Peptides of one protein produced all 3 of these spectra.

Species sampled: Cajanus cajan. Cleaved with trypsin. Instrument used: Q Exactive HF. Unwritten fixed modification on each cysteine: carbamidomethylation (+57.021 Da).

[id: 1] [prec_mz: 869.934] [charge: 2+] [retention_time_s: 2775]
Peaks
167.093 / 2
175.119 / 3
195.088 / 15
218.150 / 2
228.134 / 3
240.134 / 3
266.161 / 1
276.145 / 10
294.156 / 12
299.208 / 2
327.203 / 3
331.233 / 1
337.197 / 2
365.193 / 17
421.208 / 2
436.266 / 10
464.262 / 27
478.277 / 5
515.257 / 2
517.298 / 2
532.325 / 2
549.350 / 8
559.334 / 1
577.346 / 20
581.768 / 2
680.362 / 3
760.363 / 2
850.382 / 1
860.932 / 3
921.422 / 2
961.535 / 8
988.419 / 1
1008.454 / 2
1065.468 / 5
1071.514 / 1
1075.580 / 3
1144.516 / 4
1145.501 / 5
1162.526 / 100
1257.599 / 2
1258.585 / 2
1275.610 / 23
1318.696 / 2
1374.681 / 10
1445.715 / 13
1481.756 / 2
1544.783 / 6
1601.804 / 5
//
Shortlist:
1) HGVAVIPGSACGSSGNLR, probability 0.99
Peak labels:
a2+	167.09
y1+	175.12
b2+	195.09
int. NL	228.13
a3+	266.16
b3-H2O+	276.15
b3+	294.16
int. GVAV	327.20
a4+	337.20
b4+	365.19
a5+	436.27
b5+	464.26
a6+	549.35
b6-H2O+	559.33
b6+	577.35
y12++	581.77
y8+	850.38
parent-H2O++	860.93
y9+	921.42
y10+	1008.45
y11+	1065.47
y12-H2O+	1144.52
y12-NH3+	1145.50
y12+	1162.53
y13-H2O+	1257.60
y13-NH3+	1258.59
y13+	1275.61
y14+	1374.68
y15+	1445.72
y16+	1544.78
y17+	1601.80

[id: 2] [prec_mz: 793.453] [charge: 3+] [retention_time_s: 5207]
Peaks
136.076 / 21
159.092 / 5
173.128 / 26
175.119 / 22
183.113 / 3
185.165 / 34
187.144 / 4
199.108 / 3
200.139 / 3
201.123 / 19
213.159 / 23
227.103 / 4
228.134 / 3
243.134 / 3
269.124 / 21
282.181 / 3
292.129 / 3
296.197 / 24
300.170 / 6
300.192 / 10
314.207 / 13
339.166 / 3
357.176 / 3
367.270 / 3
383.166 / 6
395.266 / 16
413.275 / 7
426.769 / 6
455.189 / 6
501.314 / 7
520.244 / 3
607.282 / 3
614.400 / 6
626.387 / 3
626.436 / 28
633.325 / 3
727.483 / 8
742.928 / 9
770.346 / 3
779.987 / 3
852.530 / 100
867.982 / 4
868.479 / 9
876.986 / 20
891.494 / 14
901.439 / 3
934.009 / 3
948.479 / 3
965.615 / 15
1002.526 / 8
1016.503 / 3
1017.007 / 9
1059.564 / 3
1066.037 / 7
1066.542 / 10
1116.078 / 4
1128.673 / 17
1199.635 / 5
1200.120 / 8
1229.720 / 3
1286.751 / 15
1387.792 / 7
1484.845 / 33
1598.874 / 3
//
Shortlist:
1) LVTVVNPGNPTGTYIPEPLLKR, probability 0.99
Peak labels:
Imm-Y	136.08
int. VT-CO	173.13
y1+	175.12
int. VT-H2O	183.11
a2+	185.17
int. PT	199.11
y3-NH3++	200.14
int. VT	201.12
b2+	213.16
int. PE	227.10
int. NPG	269.12
int. VTV-H2O	282.18
b3-H2O+	296.20
int. VTV	300.19
b3+	314.21
int. PTGT	357.18
int. NPGN	383.17
b4-H2O+	395.27
b4+	413.28
y7++	426.77
int. PTGTY	520.24
b6+	626.39
y5+	626.44
int. PTGTYI	633.33
y13++	742.93
y7+	852.53
y16-H2O++	867.98
y16-NH3++	868.48
y16++	876.99
y17++	934.01
y8+	965.62
y9+	1128.67
y10+	1229.72
y11+	1286.75
y12+	1387.79
y13+	1484.85
y14+	1598.87

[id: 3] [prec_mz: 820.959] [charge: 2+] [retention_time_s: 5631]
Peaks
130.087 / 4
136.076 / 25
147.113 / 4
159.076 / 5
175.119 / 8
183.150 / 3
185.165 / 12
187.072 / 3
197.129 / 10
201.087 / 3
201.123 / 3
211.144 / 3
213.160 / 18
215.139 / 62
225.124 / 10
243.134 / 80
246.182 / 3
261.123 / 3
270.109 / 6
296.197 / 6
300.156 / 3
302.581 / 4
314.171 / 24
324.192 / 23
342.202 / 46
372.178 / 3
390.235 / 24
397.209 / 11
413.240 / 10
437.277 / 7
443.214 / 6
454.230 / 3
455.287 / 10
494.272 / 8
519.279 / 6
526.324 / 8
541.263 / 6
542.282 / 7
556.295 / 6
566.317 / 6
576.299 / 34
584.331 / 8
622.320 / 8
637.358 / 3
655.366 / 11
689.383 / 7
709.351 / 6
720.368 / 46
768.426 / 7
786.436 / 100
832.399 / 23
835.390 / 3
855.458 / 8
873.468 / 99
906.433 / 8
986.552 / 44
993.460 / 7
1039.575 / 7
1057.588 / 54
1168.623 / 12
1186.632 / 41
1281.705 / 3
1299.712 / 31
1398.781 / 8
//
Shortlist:
1) EIVLEALSPLGEGSVK, probability 0.99
Peak labels:
y1-NH3+	130.09
y1+	147.11
int. GE-CO	159.08
int. PL-CO	183.15
int. IV-CO	185.17
int. GE	187.07
int. EA	201.09
int. LS	201.12
int. PL	211.14
int. IV	213.16
a2+	215.14
b2-H2O+	225.12
b2+	243.13
y2+	246.18
int. LGE	300.16
int. LEA	314.17
b3-H2O+	324.19
b3+	342.20
y4+	390.24
int. PLGE	397.21
int. VLEA	413.24
b4-H2O+	437.28
int. PLGEG	454.23
b4+	455.29
y5+	519.28
int. PLGEGS	541.26
b5-H2O+	566.32
y6+	576.30
b5+	584.33
b6-H2O+	637.36
b6+	655.37
y7+	689.38
y8-H2O+	768.43
y8+	786.44
y9-H2O+	855.46
y9+	873.47
y10+	986.55
y11-H2O+	1039.58
y11+	1057.59
y12-H2O+	1168.62
y12+	1186.63
y13-H2O+	1281.71
y13+	1299.71
y14+	1398.78

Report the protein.
Aspartate aminotransferase (KK1_013742, A0A151SU34).

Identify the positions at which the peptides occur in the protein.
LVTVVNPGNPTGTYIPEPLLKR (168-189), EIVLEALSPLGEGSVK (300-315), HGVAVIPGSACGSSGNLR (346-363).

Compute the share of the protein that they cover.
They cover 14% of the protein, 56 of its 395 residues.